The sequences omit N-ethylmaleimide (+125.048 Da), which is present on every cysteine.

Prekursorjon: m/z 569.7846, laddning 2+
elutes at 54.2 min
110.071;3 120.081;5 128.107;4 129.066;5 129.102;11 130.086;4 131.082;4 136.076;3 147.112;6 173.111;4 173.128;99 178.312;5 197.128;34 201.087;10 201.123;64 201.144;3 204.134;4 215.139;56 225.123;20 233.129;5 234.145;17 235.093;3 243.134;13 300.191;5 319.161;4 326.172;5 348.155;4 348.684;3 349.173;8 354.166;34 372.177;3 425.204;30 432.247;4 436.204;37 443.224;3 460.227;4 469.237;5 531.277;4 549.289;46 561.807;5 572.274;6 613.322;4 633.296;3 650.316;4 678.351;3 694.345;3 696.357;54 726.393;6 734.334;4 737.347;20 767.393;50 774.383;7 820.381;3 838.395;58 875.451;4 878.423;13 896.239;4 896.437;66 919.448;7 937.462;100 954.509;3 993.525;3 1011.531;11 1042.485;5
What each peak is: 120.081: imm. F; 129.102: y1-H2O; 130.086: y1-NH3; 147.112: y1; 173.128: LS-CO internal; 201.087: EA internal; 201.123: LS internal; 215.139: a2; 225.123: b2-H2O; 234.145: y2; 243.134: b2; 348.155: EAF internal; 348.684: y6++; 349.173: y3; 354.166: b3-H2O; 372.177: b3; 425.204: b4-H2O; 436.204: y4; 531.277: y5-H2O; 549.289: y5; 572.274: b5-H2O; 678.351: y6-H2O; 696.357: y6; 767.393: y7; 878.423: y8-H2O; 896.437: y8
Peptide: EIEAFLSDSK
Probability: 99%
Modified residues: none; Molecular formula: C50H79N11O19; Calculated mass: 1137.5554 Da; Precursor mass error: -0.6 ppm; Cleavages seen: 8 of 9; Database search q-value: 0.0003; Observed mass: 1137.555 Da

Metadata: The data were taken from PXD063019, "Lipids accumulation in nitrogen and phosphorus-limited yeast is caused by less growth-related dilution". Species in the dataset: Yarrowia lipolytica and Rhodotorula toruloides. Recorded for this sample: strain: IFO0880; material: cells; method: label-free data-dependent acquisition, Orbitrap Fusion Lumos. Proteolysis: trypsin. Fragmentation by HCD.